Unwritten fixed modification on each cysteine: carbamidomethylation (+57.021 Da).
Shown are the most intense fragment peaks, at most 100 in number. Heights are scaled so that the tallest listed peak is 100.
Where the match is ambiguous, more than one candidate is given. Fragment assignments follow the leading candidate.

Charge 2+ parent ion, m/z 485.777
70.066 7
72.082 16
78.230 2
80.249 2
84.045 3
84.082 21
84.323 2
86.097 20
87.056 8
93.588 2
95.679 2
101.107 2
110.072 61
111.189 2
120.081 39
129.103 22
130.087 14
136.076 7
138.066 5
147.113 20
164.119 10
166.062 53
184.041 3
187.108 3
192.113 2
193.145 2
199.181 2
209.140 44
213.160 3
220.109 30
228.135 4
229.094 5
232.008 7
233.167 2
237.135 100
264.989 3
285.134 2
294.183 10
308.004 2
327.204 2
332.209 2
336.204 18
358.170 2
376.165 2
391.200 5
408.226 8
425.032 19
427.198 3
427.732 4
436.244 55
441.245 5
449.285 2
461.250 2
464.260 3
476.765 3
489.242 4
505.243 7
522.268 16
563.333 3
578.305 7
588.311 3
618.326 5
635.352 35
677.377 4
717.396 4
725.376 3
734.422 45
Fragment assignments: 147.11 = y1, 294.18 = y2, 408.23 = y3, 522.27 = y4, 635.35 = y5, 734.42 = y6, 436.24 = y7 2+, 237.14 = b2, 336.20 = b3, 449.29 = b4, 563.33 = b5, 677.38 = b6, 129.10 = y1-H2O, 130.09 = y1-NH3, 391.20 = y3-NH3, 505.24 = y4-NH3, 618.33 = y5-NH3, 717.40 = y6-NH3, 427.73 = y7-NH3 2+, 209.14 = a2, 213.16 = internal VL, 228.14 = internal LN, 229.09 = internal NN, 327.20 = internal VLN, 376.17 = internal NNF, 441.25 = internal VLNN, 464.26 = internal HVLN, 72.08 = immonium V, 84.08 = immonium K-NH3, 86.10 = immonium L/I, 87.06 = immonium N, 101.11 = immonium K, 110.07 = immonium H, 120.08 = immonium F
Best hit: VHVLNNFK [99%]
Chemical formula: C45H71N13O11 | Calculated monoisotopic mass: 969.5396 Da | Explained intensity: 75% | Backbone bonds with an ion: 7 of 7 | Protein match: Rhodanese domain-containing protein (FUG_LOCUS289738, A0A2H3GCZ0) | Protein positions: 156-163 | Order taken from the database: none

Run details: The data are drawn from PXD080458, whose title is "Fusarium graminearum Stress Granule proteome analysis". Source species: Fusarium graminearum. Sample conditions: extract: stress granule-enriched fraction. Cleavage enzyme: trypsin. Instrument | Q Exactive.